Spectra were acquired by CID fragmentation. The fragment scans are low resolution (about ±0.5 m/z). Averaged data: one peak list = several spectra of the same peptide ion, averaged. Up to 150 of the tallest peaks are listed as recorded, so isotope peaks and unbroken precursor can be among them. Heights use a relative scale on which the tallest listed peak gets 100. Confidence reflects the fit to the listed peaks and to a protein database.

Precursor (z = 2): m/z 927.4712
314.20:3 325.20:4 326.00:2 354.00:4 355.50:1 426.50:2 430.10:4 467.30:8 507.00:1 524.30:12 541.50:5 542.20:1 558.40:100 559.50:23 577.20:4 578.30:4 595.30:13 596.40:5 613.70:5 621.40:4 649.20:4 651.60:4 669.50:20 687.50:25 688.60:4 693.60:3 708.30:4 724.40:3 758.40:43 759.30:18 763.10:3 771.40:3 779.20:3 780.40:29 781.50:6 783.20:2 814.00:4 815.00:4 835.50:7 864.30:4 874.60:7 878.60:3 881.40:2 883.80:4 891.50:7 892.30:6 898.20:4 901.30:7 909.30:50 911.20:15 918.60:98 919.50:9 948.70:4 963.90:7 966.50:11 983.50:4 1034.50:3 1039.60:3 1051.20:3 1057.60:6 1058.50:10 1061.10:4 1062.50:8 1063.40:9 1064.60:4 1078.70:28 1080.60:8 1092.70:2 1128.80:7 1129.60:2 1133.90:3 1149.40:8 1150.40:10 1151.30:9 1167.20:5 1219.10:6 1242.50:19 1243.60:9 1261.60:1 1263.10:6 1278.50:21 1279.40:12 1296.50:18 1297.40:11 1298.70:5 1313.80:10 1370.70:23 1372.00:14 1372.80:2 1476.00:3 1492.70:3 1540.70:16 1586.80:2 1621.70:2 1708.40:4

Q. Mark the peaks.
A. 314.20 (b3), 354.00 (b4-NH3), 467.30 (b5-NH3), 524.30 (b6-NH3), 558.40 (y5), 559.50 (y5 M+1), 595.30 (b7-NH3), 596.40 (b7-NH3 M+1), 669.50 (y6-H2O), 687.50 (y6), 688.60 (y6 M+1), 708.30 (b8-H2O), 758.40 (y7), 759.30 (y7 M+1), 780.40 (b9-NH3), 781.50 (b9-NH3 M+1), 909.30 (b10-NH3), 918.60 (precursor-H2O^2), 966.50 (b11-NH3), 983.50 (b11), 1039.60 (y10-H2O), 1057.60 (y10), 1078.70 (b12-H2O), 1150.40 (b13-NH3), 1151.30 (b13-NH3 M+1), 1242.50 (y12), 1243.60 (y12 M+1), 1278.50 (b14-H2O), 1279.40 (b14-H2O M+1), 1296.50 (b14), 1297.40 (b14 M+1), 1313.80 (y13), 1370.70 (y14), 1492.70 (b16), 1540.70 (y16)

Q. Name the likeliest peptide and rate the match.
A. QGQGLGANAEGIAEPVQSK
Posterior probability: 99%

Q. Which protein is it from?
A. G-patch domain-containing protein C1486.03 (SPAC1486.03c, Q9UTK6), residues 130 to 148.

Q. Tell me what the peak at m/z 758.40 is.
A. Peak at m/z 758.40, assigned y7: the last 7 residues (AEPVQSK), charge 1+.